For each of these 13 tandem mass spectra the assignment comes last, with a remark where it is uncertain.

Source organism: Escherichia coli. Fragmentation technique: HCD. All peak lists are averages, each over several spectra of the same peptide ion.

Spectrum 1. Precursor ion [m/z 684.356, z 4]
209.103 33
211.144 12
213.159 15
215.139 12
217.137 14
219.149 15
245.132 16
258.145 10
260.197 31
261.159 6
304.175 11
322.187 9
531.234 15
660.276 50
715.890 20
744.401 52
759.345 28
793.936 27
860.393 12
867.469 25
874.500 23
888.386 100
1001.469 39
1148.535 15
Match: RMNEEVEIFVGPRPEQYTWILK
Match confidence: 90%
Matched intensity: 71%
Protein: Lipid A biosynthesis myristoyltransferase (lpxM, P24205)
Position in protein: 280-301
Order not fixed by the main ion series: R1-E4, P12-I20, L21-K22
Peaks accounted for:
209.103 33 unassigned
211.144 12 unassigned
213.159 15 unassigned
215.139 12 unassigned
217.137 14 unassigned
219.149 15 unassigned
245.132 16 unassigned
258.145 10 unassigned
260.197 31 y2
261.159 6 int(IF)
304.175 11 unassigned
322.187 9 unassigned
531.234 15 b4
660.276 50 b5
715.890 20 y11++
744.401 52 y12++
759.345 28 b6
793.936 27 y13++
860.393 12 a7
867.469 25 y14++
874.500 23 unassigned
888.386 100 b7
1001.469 39 b8
1148.535 15 b9

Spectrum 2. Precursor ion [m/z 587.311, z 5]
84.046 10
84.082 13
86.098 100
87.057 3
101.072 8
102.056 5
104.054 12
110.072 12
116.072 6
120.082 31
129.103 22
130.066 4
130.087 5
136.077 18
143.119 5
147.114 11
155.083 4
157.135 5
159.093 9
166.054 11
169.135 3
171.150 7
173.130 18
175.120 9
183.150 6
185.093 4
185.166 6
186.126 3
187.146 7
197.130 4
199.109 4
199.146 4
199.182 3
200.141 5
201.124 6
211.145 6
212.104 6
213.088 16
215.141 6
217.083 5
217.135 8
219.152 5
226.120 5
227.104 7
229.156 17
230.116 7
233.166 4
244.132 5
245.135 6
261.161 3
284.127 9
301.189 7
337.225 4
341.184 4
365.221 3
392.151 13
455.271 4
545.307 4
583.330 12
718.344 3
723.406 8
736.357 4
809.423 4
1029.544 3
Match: SLGGIKDMGGLPDALFVIDADHEHIAIK
Match confidence: 60%
Peaks accounted for:
84.046 10 immonium E-H2O
84.082 13 immonium K-NH3
86.098 100 immonium L/I
87.057 3 unassigned
101.072 8 unassigned
102.056 5 immonium E
104.054 12 immonium M
110.072 12 immonium H
116.072 6 unassigned
120.082 31 immonium F
129.103 22 y1-H2O
130.066 4 unassigned
130.087 5 y1-NH3
136.077 18 unassigned
143.119 5 unassigned
147.114 11 y1
155.083 4 unassigned
157.135 5 unassigned
159.093 9 unassigned
166.054 11 unassigned
169.135 3 unassigned
171.150 7 unassigned
173.130 18 a2
175.120 9 unassigned
183.150 6 unassigned
185.093 4 unassigned
185.166 6 unassigned
186.126 3 unassigned
187.146 7 unassigned
197.130 4 unassigned
199.109 4 unassigned
199.146 4 unassigned
199.182 3 unassigned
200.141 5 unassigned
201.124 6 b2
211.145 6 unassigned
212.104 6 unassigned
213.088 16 unassigned
215.141 6 unassigned
217.083 5 unassigned
217.135 8 unassigned
219.152 5 unassigned
226.120 5 unassigned
227.104 7 unassigned
229.156 17 unassigned
230.116 7 unassigned
233.166 4 unassigned
244.132 5 unassigned
245.135 6 unassigned
261.161 3 unassigned
284.127 9 int(PDA)
301.189 7 unassigned
337.225 4 unassigned
341.184 4 unassigned
365.221 3 unassigned
392.151 13 unassigned
455.271 4 unassigned
545.307 4 unassigned
583.330 12 unassigned
718.344 3 unassigned
723.406 8 unassigned
736.357 4 unassigned
809.423 4 unassigned
1029.544 3 b11

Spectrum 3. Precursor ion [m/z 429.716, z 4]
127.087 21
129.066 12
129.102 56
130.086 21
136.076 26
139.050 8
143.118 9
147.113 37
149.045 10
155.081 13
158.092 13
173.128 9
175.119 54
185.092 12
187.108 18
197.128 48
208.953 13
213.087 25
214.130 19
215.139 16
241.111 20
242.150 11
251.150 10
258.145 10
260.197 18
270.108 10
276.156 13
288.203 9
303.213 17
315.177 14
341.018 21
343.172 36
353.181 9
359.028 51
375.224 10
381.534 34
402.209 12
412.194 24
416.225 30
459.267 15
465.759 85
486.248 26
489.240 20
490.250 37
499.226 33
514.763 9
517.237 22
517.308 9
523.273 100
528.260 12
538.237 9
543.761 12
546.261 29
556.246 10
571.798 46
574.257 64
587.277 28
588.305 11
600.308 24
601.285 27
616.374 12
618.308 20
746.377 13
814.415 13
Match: RGESSGPDVSREGVQR
Match confidence: 99%
Matched intensity: 54%
Protein: ATP-dependent protease ATPase subunit HslU (hslU, P0A6H5)
Position in protein: 264-279
Order not fixed by the main ion series: R1-G2, S10-R11, G13-Q15
Peaks accounted for:
127.087 21 int(GP-CO)
129.066 12 unassigned
129.102 56 unassigned
130.086 21 unassigned
136.076 26 unassigned
139.050 8 unassigned
143.118 9 unassigned
147.113 37 unassigned
149.045 10 unassigned
155.081 13 int(GP)
158.092 13 y1-NH3
173.128 9 unassigned
175.119 54 y1
185.092 12 int(PD-CO)
187.108 18 int(VS)
197.128 48 unassigned
208.953 13 unassigned
213.087 25 int(PD)
214.130 19 b2
215.139 16 unassigned
241.111 20 unassigned
242.150 11 unassigned
251.150 10 unassigned
258.145 10 unassigned
260.197 18 unassigned
270.108 10 int(GPD)
276.156 13 unassigned
288.203 9 unassigned
303.213 17 unassigned
315.177 14 a3
341.018 21 unassigned
343.172 36 b3
353.181 9 unassigned
359.028 51 unassigned
375.224 10 unassigned
381.534 34 y10+++
402.209 12 unassigned
412.194 24 b4-H2O
416.225 30 y7++
459.267 15 y4
465.759 85 y8++
486.248 26 unassigned
489.240 20 a5
490.250 37 unassigned
499.226 33 b5-H2O
514.763 9 y9-NH3++
517.237 22 b5
517.308 9 unassigned
523.273 100 y9++
528.260 12 unassigned
538.237 9 unassigned
543.761 12 unassigned
546.261 29 a6
556.246 10 b6-H2O
571.798 46 y10++
574.257 64 b6
587.277 28 unassigned
588.305 11 y5
600.308 24 y11++
601.285 27 unassigned
616.374 12 unassigned
618.308 20 unassigned
746.377 13 unassigned
814.415 13 y7-NH3

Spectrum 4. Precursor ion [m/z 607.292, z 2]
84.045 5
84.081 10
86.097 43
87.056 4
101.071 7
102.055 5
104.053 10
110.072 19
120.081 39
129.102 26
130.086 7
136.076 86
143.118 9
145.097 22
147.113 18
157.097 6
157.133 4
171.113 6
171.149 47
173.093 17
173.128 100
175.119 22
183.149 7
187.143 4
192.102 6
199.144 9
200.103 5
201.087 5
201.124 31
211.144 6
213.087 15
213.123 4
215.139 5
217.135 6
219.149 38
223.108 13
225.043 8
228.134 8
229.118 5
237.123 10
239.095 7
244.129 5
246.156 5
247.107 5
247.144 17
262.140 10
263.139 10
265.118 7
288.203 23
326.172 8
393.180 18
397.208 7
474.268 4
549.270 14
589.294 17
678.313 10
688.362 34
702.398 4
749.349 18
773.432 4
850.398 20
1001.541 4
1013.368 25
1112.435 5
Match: SLYTAEGVMDK
Match confidence: 99%
Matched intensity: 45%
Protein: RNA polymerase sigma factor FliA (fliA, P0AEM6)
Position in protein: 3-13
Order not fixed by the main ion series: S1-L2, G7-V8
Peaks accounted for:
84.045 5 immonium E-H2O
84.081 10 immonium K-NH3
86.097 43 immonium L/I
87.056 4 unassigned
101.071 7 unassigned
102.055 5 immonium E
104.053 10 immonium M
110.072 19 unassigned
120.081 39 unassigned
129.102 26 y1-H2O
130.086 7 y1-NH3
136.076 86 immonium Y
143.118 9 unassigned
145.097 22 unassigned
147.113 18 y1
157.097 6 unassigned
157.133 4 unassigned
171.113 6 unassigned
171.149 47 unassigned
173.093 17 unassigned
173.128 100 a2
175.119 22 unassigned
183.149 7 unassigned
187.143 4 unassigned
192.102 6 unassigned
199.144 9 unassigned
200.103 5 unassigned
201.087 5 unassigned
201.124 31 b2
211.144 6 unassigned
213.087 15 unassigned
213.123 4 unassigned
215.139 5 unassigned
217.135 6 unassigned
219.149 38 unassigned
223.108 13 unassigned
225.043 8 unassigned
228.134 8 unassigned
229.118 5 unassigned
237.123 10 unassigned
239.095 7 unassigned
244.129 5 y2-H2O
246.156 5 unassigned
247.107 5 unassigned
247.144 17 unassigned
262.140 10 y2
263.139 10 unassigned
265.118 7 unassigned
288.203 23 unassigned
326.172 8 unassigned
393.180 18 y3
397.208 7 unassigned
474.268 4 unassigned
549.270 14 y5
589.294 17 unassigned
678.313 10 y6
688.362 34 unassigned
702.398 4 unassigned
749.349 18 y7
773.432 4 unassigned
850.398 20 y8
1001.541 4 unassigned
1013.368 25 unassigned
1112.435 5 unassigned

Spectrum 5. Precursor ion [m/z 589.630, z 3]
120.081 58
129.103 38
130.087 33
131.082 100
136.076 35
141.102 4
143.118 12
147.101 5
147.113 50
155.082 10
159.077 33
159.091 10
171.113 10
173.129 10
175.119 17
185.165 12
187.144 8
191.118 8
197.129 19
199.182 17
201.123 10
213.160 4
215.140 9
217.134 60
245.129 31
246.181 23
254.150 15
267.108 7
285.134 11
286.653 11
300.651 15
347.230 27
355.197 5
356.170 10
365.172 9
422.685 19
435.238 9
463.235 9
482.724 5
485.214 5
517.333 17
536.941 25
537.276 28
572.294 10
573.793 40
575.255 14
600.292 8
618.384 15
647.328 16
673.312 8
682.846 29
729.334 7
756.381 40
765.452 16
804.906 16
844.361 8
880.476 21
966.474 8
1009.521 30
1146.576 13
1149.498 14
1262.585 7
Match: SAPFAFHEDFTGITVK
Match confidence: 99%
Matched intensity: 79%
Order not fixed by the main ion series: S1-A2, G12-I13
Peaks accounted for:
120.081 58 immonium F
129.103 38 y1-H2O
130.087 33 y1-NH3
131.082 100 a2
136.076 35 unassigned
141.102 4 unassigned
143.118 12 int(GI-CO)
147.101 5 unassigned
147.113 50 y1
155.082 10 unassigned
159.077 33 b2
159.091 10 unassigned
171.113 10 int(GI)
173.129 10 int(TV-CO)
175.119 17 unassigned
185.165 12 unassigned
187.144 8 int(IT-CO)
191.118 8 unassigned
197.129 19 int(IT-H2O)
199.182 17 unassigned
201.123 10 int(TV)
213.160 4 unassigned
215.140 9 int(IT)
217.134 60 int(PF-CO)
245.129 31 int(PF)
246.181 23 y2
254.150 15 unassigned
267.108 7 int(HE)
285.134 11 int(FH)
286.653 11 unassigned
300.651 15 unassigned
347.230 27 y3
355.197 5 unassigned
356.170 10 int(AFH)
365.172 9 unassigned
422.685 19 unassigned
435.238 9 unassigned
463.235 9 int(PFAF)
482.724 5 unassigned
485.214 5 int(AFHE)
517.333 17 y5
536.941 25 y14+++
537.276 28 y14+++ 13C
572.294 10 unassigned
573.793 40 y10++
575.255 14 b10++
600.292 8 int(PFAFH)
618.384 15 y6
647.328 16 y11++
673.312 8 unassigned
682.846 29 y12++
729.334 7 int(PFAFHE)
756.381 40 y13++
765.452 16 y7
804.906 16 y14++
844.361 8 unassigned
880.476 21 y8
966.474 8 unassigned
1009.521 30 y9
1146.576 13 y10
1149.498 14 b10
1262.585 7 unassigned

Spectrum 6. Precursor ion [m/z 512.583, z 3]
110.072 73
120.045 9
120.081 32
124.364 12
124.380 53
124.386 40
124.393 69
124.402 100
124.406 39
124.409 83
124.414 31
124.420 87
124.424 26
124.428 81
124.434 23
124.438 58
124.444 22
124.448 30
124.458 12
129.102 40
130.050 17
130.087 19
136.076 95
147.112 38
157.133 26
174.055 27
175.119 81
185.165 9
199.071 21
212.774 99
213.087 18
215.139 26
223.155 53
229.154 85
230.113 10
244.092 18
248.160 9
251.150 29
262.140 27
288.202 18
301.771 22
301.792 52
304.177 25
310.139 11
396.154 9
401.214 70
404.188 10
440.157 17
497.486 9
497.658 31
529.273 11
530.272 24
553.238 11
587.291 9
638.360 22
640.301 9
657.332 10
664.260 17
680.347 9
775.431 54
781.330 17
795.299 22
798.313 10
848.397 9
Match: RFPEGTSEEQIDK
Match confidence: 90%
Matched intensity: 10%
Protein: Uncharacterized protein YggL (yggL, P38521)
Position in protein: 28-40
Order not fixed by the main ion series: R1-F2, P3-E4, S7-I11
Peaks accounted for:
110.072 73 unassigned
120.045 9 unassigned
120.081 32 immonium F
124.364 12 unassigned
124.380 53 unassigned
124.386 40 unassigned
124.393 69 unassigned
124.402 100 unassigned
124.406 39 unassigned
124.409 83 unassigned
124.414 31 unassigned
124.420 87 unassigned
124.424 26 unassigned
124.428 81 unassigned
124.434 23 unassigned
124.438 58 unassigned
124.444 22 unassigned
124.448 30 unassigned
124.458 12 unassigned
129.102 40 y1-H2O
130.050 17 unassigned
130.087 19 y1-NH3
136.076 95 unassigned
147.112 38 y1
157.133 26 unassigned
174.055 27 unassigned
175.119 81 unassigned
185.165 9 unassigned
199.071 21 unassigned
212.774 99 unassigned
213.087 18 unassigned
215.139 26 unassigned
223.155 53 unassigned
229.154 85 unassigned
230.113 10 unassigned
244.092 18 unassigned
248.160 9 unassigned
251.150 29 unassigned
262.140 27 y2
288.202 18 unassigned
301.771 22 unassigned
301.792 52 unassigned
304.177 25 b2
310.139 11 unassigned
396.154 9 unassigned
401.214 70 unassigned
404.188 10 unassigned
440.157 17 unassigned
497.486 9 unassigned
497.658 31 unassigned
529.273 11 unassigned
530.272 24 b4
553.238 11 unassigned
587.291 9 b5
638.360 22 unassigned
640.301 9 unassigned
657.332 10 unassigned
664.260 17 unassigned
680.347 9 unassigned
775.431 54 unassigned
781.330 17 unassigned
795.299 22 unassigned
798.313 10 unassigned
848.397 9 y7

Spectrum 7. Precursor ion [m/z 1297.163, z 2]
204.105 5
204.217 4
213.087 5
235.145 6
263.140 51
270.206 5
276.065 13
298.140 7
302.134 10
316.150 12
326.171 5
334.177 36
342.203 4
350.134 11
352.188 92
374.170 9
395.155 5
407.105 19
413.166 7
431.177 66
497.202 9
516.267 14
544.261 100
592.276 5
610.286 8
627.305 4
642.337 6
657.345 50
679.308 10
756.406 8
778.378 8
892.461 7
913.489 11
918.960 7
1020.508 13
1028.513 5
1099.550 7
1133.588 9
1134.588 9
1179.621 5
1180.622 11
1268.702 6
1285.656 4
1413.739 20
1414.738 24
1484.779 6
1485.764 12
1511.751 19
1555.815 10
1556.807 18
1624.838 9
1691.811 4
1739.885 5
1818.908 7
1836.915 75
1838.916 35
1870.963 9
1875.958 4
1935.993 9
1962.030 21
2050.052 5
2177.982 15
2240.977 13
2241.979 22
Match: SFDFILNTVAAPHN(deam)LDDFTTLLK
Match confidence: 50%
Competing matches: SFDFILN(deam)TVAAPHNLDDFTTLLK 40%
The fragments leave the site open.
Protein: Aldehyde reductase YahK (yahK, P75691)
Position in protein: 237-259
Peaks accounted for for the first candidate:
204.105 5 unassigned
204.217 4 unassigned
213.087 5 unassigned
235.145 6 unassigned
263.140 51 unassigned
270.206 5 unassigned
276.065 13 unassigned
298.140 7 unassigned
302.134 10 unassigned
316.150 12 unassigned
326.171 5 unassigned
334.177 36 unassigned
342.203 4 unassigned
350.134 11 b3
352.188 92 unassigned
374.170 9 unassigned
395.155 5 unassigned
407.105 19 unassigned
413.166 7 unassigned
431.177 66 unassigned
497.202 9 b4
516.267 14 unassigned
544.261 100 unassigned
592.276 5 b5-H2O
610.286 8 b5
627.305 4 unassigned
642.337 6 unassigned
657.345 50 unassigned
679.308 10 unassigned
756.406 8 unassigned
778.378 8 unassigned
892.461 7 unassigned
913.489 11 unassigned
918.960 7 unassigned
1020.508 13 b9-NH3
1028.513 5 unassigned
1099.550 7 unassigned
1133.588 9 unassigned
1134.588 9 unassigned
1179.621 5 b11
1180.622 11 y10
1268.702 6 unassigned
1285.656 4 unassigned
1413.739 20 b13
1414.738 24 y12
1484.779 6 unassigned
1485.764 12 y13
1511.751 19 b14-NH3
1555.815 10 unassigned
1556.807 18 y14
1624.838 9 b15-NH3
1691.811 4 unassigned
1739.885 5 b16-NH3
1818.908 7 unassigned
1836.915 75 unassigned
1838.916 35 unassigned
1870.963 9 y17
1875.958 4 unassigned
1935.993 9 unassigned
1962.030 21 unassigned
2050.052 5 unassigned
2177.982 15 unassigned
2240.977 13 unassigned
2241.979 22 unassigned

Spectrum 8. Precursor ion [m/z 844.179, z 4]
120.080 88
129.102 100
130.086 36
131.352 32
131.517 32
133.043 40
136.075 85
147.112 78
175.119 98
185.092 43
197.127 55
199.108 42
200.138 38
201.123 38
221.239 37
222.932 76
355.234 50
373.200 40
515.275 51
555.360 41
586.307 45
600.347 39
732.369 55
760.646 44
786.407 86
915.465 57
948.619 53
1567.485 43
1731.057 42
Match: RLLATPSTC(cam)VQFKPHC(cam)SNFTLDTIAPGWR
Match confidence: 60%
Peaks accounted for:
120.080 88 immonium F
129.102 100 unassigned
130.086 36 unassigned
131.352 32 unassigned
131.517 32 unassigned
133.043 40 immonium C(cam)
136.075 85 unassigned
147.112 78 unassigned
175.119 98 y1
185.092 43 unassigned
197.127 55 unassigned
199.108 42 unassigned
200.138 38 unassigned
201.123 38 unassigned
221.239 37 unassigned
222.932 76 unassigned
355.234 50 unassigned
373.200 40 unassigned
515.275 51 y4
555.360 41 b5
586.307 45 y5
600.347 39 unassigned
732.369 55 unassigned
760.646 44 unassigned
786.407 86 unassigned
915.465 57 y8
948.619 53 unassigned
1567.485 43 unassigned
1731.057 42 unassigned

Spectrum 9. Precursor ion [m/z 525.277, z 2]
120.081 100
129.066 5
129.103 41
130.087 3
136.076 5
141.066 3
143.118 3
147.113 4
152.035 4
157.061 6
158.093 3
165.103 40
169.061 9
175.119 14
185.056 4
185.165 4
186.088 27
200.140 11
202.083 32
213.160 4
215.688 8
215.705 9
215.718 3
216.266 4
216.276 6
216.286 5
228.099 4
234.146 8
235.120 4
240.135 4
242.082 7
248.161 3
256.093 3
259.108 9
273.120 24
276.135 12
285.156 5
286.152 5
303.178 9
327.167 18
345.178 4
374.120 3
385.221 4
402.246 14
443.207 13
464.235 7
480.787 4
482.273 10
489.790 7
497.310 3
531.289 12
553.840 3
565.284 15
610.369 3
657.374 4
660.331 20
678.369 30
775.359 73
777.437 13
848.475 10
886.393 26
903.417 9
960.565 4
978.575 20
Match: SNAVLTTESK
Match confidence: 99%
Matched intensity: 26%
Order not fixed by the main ion series: S1-N2, T7-E8
Peaks accounted for:
120.081 100 unassigned
129.066 5 unassigned
129.103 41 y1-H2O
130.087 3 y1-NH3
136.076 5 unassigned
141.066 3 unassigned
143.118 3 unassigned
147.113 4 y1
152.035 4 unassigned
157.061 6 unassigned
158.093 3 unassigned
165.103 40 unassigned
169.061 9 unassigned
175.119 14 unassigned
185.056 4 b2-NH3
185.165 4 unassigned
186.088 27 unassigned
200.140 11 unassigned
202.083 32 b2
213.160 4 unassigned
215.688 8 unassigned
215.705 9 unassigned
215.718 3 unassigned
216.266 4 unassigned
216.276 6 unassigned
216.286 5 unassigned
228.099 4 unassigned
234.146 8 y2
235.120 4 unassigned
240.135 4 unassigned
242.082 7 unassigned
248.161 3 unassigned
256.093 3 b3-NH3
259.108 9 unassigned
273.120 24 b3
276.135 12 unassigned
285.156 5 int(NAV)
286.152 5 unassigned
303.178 9 unassigned
327.167 18 unassigned
345.178 4 y3-H2O
374.120 3 unassigned
385.221 4 unassigned
402.246 14 unassigned
443.207 13 unassigned
464.235 7 y4
480.787 4 unassigned
482.273 10 unassigned
489.790 7 unassigned
497.310 3 unassigned
531.289 12 unassigned
553.840 3 unassigned
565.284 15 y5
610.369 3 unassigned
657.374 4 unassigned
660.331 20 unassigned
678.369 30 y6
775.359 73 unassigned
777.437 13 y7
848.475 10 y8
886.393 26 unassigned
903.417 9 unassigned
960.565 4 unassigned
978.575 20 unassigned

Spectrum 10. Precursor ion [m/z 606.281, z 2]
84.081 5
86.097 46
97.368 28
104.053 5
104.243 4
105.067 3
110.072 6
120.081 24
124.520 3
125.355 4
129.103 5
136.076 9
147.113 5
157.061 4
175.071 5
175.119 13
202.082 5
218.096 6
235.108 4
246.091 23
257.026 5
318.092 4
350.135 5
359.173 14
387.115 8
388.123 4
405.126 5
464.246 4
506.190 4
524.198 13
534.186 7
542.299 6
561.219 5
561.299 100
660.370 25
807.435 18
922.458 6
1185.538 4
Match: SN(deam)SDFVPSTTR
Match confidence: 98%
Matched intensity: 52%
Protein: NADPH-dependent 7-cyano-7-deazaguanine reductase (queF, Q46920)
Position in protein: 268-278
Order not fixed by the main ion series: S1-S3, S8-T10
Peaks accounted for:
84.081 5 unassigned
86.097 46 unassigned
97.368 28 unassigned
104.053 5 unassigned
104.243 4 unassigned
105.067 3 unassigned
110.072 6 unassigned
120.081 24 immonium F
124.520 3 unassigned
125.355 4 unassigned
129.103 5 unassigned
136.076 9 unassigned
147.113 5 unassigned
157.061 4 unassigned
175.071 5 a2
175.119 13 y1
202.082 5 unassigned
218.096 6 unassigned
235.108 4 unassigned
246.091 23 unassigned
257.026 5 unassigned
318.092 4 int(N(deam)SD)
350.135 5 int(SDF)
359.173 14 unassigned
387.115 8 b4-H2O
388.123 4 b4-H2O 13C
405.126 5 b4
464.246 4 y4
506.190 4 unassigned
524.198 13 unassigned
534.186 7 b5-H2O
542.299 6 unassigned
561.219 5 unassigned
561.299 100 y5
660.370 25 y6
807.435 18 y7
922.458 6 y8
1185.538 4 unassigned

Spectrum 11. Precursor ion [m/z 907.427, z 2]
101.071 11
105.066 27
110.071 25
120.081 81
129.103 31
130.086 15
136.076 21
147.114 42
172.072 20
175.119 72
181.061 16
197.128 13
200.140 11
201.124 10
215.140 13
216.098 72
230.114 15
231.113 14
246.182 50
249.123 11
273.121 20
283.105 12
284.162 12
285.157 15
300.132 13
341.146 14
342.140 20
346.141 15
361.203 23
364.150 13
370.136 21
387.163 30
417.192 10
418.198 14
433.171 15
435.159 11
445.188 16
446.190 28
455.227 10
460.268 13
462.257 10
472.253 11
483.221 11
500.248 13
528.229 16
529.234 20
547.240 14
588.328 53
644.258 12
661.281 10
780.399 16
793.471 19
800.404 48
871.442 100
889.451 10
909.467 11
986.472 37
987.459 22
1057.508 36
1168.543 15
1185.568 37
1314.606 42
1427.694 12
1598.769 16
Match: SQGNIEQADAPDQVWR
Match confidence: 99%
Matched intensity: 54%
Protein: Sulfate/thiosulfate import ATP-binding protein CysA (cysA, P16676)
Position in protein: 211-226
Order not fixed by the main ion series: S1-Q2, P11-D12
Peaks accounted for:
101.071 11 immonium Q
105.066 27 unassigned
110.071 25 unassigned
120.081 81 unassigned
129.103 31 unassigned
130.086 15 unassigned
136.076 21 unassigned
147.114 42 unassigned
172.072 20 int(GN)
175.119 72 y1
181.061 16 unassigned
197.128 13 unassigned
200.140 11 unassigned
201.124 10 unassigned
215.140 13 unassigned
216.098 72 b2
230.114 15 unassigned
231.113 14 unassigned
246.182 50 unassigned
249.123 11 unassigned
273.121 20 b3
283.105 12 unassigned
284.162 12 unassigned
285.157 15 int(GNI)
300.132 13 int(QGN)
341.146 14 int(PDQ)
342.140 20 unassigned
346.141 15 unassigned
361.203 23 y2
364.150 13 unassigned
370.136 21 b4-NH3
387.163 30 b4
417.192 10 unassigned
418.198 14 unassigned
433.171 15 unassigned
435.159 11 unassigned
445.188 16 unassigned
446.190 28 unassigned
455.227 10 unassigned
460.268 13 y3
462.257 10 unassigned
472.253 11 a5
483.221 11 b5-NH3
500.248 13 b5
528.229 16 unassigned
529.234 20 int(DQVW)
547.240 14 unassigned
588.328 53 y4
644.258 12 unassigned
661.281 10 unassigned
780.399 16 unassigned
793.471 19 unassigned
800.404 48 y6
871.442 100 y7
889.451 10 unassigned
909.467 11 unassigned
986.472 37 y8
987.459 22 y8 13C
1057.508 36 y9
1168.543 15 y10-NH3
1185.568 37 y10
1314.606 42 y11
1427.694 12 y12
1598.769 16 y14

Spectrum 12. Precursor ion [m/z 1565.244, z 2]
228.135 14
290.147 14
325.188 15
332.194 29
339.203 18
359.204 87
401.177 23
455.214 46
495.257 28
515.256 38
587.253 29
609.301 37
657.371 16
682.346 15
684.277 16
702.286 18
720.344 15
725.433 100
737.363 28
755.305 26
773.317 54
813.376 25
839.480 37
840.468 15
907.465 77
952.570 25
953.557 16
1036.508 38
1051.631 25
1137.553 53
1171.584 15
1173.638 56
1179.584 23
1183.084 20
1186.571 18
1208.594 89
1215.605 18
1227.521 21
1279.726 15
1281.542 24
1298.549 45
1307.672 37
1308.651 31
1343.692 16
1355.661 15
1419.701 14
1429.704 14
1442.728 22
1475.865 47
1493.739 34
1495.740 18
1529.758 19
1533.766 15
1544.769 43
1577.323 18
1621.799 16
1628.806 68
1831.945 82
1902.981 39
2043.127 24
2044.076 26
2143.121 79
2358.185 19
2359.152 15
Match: SGQQWDAPNGWAPLQWVATEGLQNYGQK
Match confidence: 99%
Matched intensity: 42%
Protein: Periplasmic trehalase (treA, P13482)
Position in protein: 443-470
Order not fixed by the main ion series: S1-Q4, P8-W11, P13-L14, G21-L22, G26-K28
Peaks accounted for:
228.135 14 unassigned
290.147 14 unassigned
325.188 15 unassigned
332.194 29 y3
339.203 18 int(PLQ)
359.204 87 unassigned
401.177 23 b4
455.214 46 unassigned
495.257 28 y4
515.256 38 unassigned
587.253 29 b5
609.301 37 y5
657.371 16 unassigned
682.346 15 unassigned
684.277 16 b6-H2O
702.286 18 b6
720.344 15 unassigned
725.433 100 unassigned
737.363 28 y6
755.305 26 b7-H2O
773.317 54 b7
813.376 25 unassigned
839.480 37 unassigned
840.468 15 unassigned
907.465 77 y8
952.570 25 unassigned
953.557 16 unassigned
1036.508 38 y9
1051.631 25 unassigned
1137.553 53 y10
1171.584 15 unassigned
1173.638 56 unassigned
1179.584 23 unassigned
1183.084 20 unassigned
1186.571 18 unassigned
1208.594 89 y11
1215.605 18 unassigned
1227.521 21 b11
1279.726 15 unassigned
1281.542 24 b12-NH3
1298.549 45 b12
1307.672 37 y12
1308.651 31 unassigned
1343.692 16 unassigned
1355.661 15 unassigned
1419.701 14 unassigned
1429.704 14 unassigned
1442.728 22 unassigned
1475.865 47 unassigned
1493.739 34 y13
1495.740 18 unassigned
1529.758 19 unassigned
1533.766 15 unassigned
1544.769 43 unassigned
1577.323 18 unassigned
1621.799 16 y14
1628.806 68 unassigned
1831.945 82 y16
1902.981 39 y17
2043.127 24 unassigned
2044.076 26 unassigned
2143.121 79 unassigned
2358.185 19 unassigned
2359.152 15 unassigned

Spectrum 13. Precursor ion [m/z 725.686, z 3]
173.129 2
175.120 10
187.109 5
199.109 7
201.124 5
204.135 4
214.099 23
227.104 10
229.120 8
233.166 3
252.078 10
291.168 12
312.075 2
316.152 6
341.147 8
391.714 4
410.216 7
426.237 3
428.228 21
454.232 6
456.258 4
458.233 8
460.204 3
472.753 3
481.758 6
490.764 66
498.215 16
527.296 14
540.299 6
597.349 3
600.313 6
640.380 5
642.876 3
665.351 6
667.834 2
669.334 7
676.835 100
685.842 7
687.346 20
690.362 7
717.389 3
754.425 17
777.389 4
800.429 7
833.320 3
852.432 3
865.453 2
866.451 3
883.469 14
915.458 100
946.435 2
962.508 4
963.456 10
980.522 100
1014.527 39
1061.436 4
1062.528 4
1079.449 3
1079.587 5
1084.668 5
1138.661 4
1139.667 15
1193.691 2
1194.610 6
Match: RGIEGSSLDVPENIVHS(ph)GKT
Match confidence: 90%
Matched intensity: 27%
Protein: Nucleotide-binding protein YajQ (yajQ, P0A8E7)
Position in protein: 72-91
Order not fixed by the main ion series: R1-E4, G5-S6, P11-T20
Peaks accounted for:
173.129 2 unassigned
175.120 10 unassigned
187.109 5 unassigned
199.109 7 unassigned
201.124 5 unassigned
204.135 4 unassigned
214.099 23 unassigned
227.104 10 unassigned
229.120 8 unassigned
233.166 3 unassigned
252.078 10 unassigned
291.168 12 unassigned
312.075 2 unassigned
316.152 6 int(SLD)
341.147 8 int(PEN)
391.714 4 b8-H2O++
410.216 7 unassigned
426.237 3 unassigned
428.228 21 unassigned
454.232 6 int(PENI)
456.258 4 b4
458.233 8 b9++
460.204 3 unassigned
472.753 3 unassigned
481.758 6 unassigned
490.764 66 unassigned
498.215 16 unassigned
527.296 14 unassigned
540.299 6 unassigned
597.349 3 unassigned
600.313 6 b6
640.380 5 unassigned
642.876 3 unassigned
665.351 6 unassigned
667.834 2 unassigned
669.334 7 b7-H2O
676.835 100 unassigned
685.842 7 unassigned
687.346 20 b7
690.362 7 int(PENIVH)
717.389 3 unassigned
754.425 17 unassigned
777.389 4 unassigned
800.429 7 b8
833.320 3 unassigned
852.432 3 unassigned
865.453 2 unassigned
866.451 3 unassigned
883.469 14 unassigned
915.458 100 b9
946.435 2 unassigned
962.508 4 unassigned
963.456 10 unassigned
980.522 100 unassigned
1014.527 39 b10
1061.436 4 unassigned
1062.528 4 unassigned
1079.449 3 unassigned
1079.587 5 unassigned
1084.668 5 unassigned
1138.661 4 unassigned
1139.667 15 unassigned
1193.691 2 unassigned
1194.610 6 unassigned